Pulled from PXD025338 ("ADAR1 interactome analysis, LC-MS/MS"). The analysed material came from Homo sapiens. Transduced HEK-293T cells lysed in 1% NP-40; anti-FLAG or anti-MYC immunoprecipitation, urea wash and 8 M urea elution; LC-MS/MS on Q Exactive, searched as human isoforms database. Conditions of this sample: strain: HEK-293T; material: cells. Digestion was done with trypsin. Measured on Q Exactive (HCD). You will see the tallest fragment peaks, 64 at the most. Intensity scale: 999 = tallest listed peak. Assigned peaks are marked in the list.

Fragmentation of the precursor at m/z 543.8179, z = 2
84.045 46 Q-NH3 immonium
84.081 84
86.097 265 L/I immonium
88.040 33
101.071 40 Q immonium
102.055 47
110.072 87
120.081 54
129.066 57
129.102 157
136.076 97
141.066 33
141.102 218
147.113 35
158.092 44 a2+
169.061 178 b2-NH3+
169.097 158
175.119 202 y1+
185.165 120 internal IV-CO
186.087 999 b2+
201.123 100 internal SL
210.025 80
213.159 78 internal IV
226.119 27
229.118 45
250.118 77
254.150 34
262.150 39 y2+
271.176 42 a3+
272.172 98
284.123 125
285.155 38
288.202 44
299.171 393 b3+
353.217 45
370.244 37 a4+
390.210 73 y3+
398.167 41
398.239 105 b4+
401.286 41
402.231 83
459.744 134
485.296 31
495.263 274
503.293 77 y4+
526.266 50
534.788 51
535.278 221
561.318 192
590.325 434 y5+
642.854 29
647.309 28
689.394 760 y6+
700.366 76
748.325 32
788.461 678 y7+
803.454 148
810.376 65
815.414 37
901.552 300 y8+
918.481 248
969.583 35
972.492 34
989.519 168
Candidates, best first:
* GQIVVSLQSR: 0.99
Modifications: none
Elemental formula: C46H83N15O15
Theoretical neutral mass: 1085.6193 Da
Matched intensity: 58%
Cleavages seen: 8 of 9
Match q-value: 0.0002
Protein: E3 ubiquitin-protein ligase SMURF2 (SMURF2, Q9HAU4)
Position in protein: 130-139
Taxon: Homo sapiens
Order not fixed by the main ion series: G1-Q2